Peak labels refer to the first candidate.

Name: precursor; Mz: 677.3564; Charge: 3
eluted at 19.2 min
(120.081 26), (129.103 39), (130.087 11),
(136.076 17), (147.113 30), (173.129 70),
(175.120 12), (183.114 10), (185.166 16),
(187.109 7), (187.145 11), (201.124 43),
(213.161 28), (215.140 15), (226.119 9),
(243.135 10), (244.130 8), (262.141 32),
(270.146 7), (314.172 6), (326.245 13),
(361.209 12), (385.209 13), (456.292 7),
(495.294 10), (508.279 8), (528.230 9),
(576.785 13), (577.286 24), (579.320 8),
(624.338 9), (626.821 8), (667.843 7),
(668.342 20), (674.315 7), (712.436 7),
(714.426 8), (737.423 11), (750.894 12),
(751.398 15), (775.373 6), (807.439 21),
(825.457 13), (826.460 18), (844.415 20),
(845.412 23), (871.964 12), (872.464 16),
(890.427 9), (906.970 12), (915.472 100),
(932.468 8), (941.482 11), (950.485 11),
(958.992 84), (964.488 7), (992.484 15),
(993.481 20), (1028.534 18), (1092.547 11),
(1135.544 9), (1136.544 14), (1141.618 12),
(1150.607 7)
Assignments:
ion	m/z
y1	147.113
y4	495.294
y5	624.338
y6	737.423
y9	1150.607
y12^2+	750.894
y13^2+	807.439
y14^2+	871.964
y15^2+	915.472
y16^2+	958.992
b2	201.124
y1-H2O	129.103
y1-NH3	130.087
y15-NH3^2+	906.970
y16-NH3^2+	950.485
b2-H2O	183.114
b3-H2O	270.146
a2	173.129
internal-VL-CO	185.166
internal-VL	213.161
internal-EL-CO	215.140
internal-EL	243.135
imm Y	136.076
y12^2+ isotope	751.398
y14^2+ isotope	872.464
Possible peptides:
#1 LSSELNHVQE[Carbamidomethyl]VLEGYKK | likely, 65%
#2 LSSELNH[Carbamidomethyl]VQEVLEGYKK | long shot, 5%
Too few site-determining ions to place the modification firmly.

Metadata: Cleavage enzyme: trypsin. The spectra come from Orbitrap Fusion Lumos, and fragmentation was by HCD.